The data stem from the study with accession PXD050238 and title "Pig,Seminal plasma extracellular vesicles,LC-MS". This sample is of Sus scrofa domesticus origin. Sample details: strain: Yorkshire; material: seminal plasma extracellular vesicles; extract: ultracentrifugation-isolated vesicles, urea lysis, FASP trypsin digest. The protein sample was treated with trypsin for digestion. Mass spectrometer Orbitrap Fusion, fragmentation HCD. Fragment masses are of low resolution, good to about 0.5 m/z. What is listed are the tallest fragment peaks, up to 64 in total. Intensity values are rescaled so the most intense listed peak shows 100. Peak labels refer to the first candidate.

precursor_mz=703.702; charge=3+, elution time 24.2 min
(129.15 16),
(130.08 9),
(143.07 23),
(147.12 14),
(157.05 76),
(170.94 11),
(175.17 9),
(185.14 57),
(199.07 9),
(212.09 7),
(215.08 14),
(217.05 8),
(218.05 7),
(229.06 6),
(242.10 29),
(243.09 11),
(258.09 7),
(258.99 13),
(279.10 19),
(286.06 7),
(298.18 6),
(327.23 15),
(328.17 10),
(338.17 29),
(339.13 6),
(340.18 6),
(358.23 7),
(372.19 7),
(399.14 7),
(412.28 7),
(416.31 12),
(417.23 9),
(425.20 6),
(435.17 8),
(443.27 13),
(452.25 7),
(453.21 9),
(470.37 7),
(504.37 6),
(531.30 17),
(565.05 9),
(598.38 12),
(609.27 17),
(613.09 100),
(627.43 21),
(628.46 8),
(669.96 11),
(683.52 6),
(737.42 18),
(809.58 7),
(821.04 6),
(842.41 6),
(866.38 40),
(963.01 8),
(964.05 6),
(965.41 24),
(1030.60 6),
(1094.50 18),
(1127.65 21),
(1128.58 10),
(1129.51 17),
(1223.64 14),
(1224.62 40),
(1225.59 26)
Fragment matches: y1 +K 147.12 | y4 +PTA 416.31 | y6 +PN 627.43 | y8 +SK 842.41 | y10 +ST 1030.60 | y11 +P 1127.65 | y12 +P 1224.62 | y12++ 613.09 | y13++ +N 669.96 | y19++ 963.01 | b2 +AL 185.14 | b3 +G 242.10 | b5 +ID 470.37 | b9++ 443.27 | y1-H2O 129.15 | y4-NH3 399.14 | y6-H2O 609.27 | y7-H2O 737.42 | b5-H2O 452.25 | b11-H2O++ 531.30 | a2 157.05 | a4 327.23 | y6 13C 628.46 | y11 13C 1128.58 | y12 13C 1225.59
Peptide call: ALGIDTEANPPSTSKPNPTAK, probability 0.99
PTMs: none | Cleavages seen: 11 of 20 | Observed mass: 2108.084 Da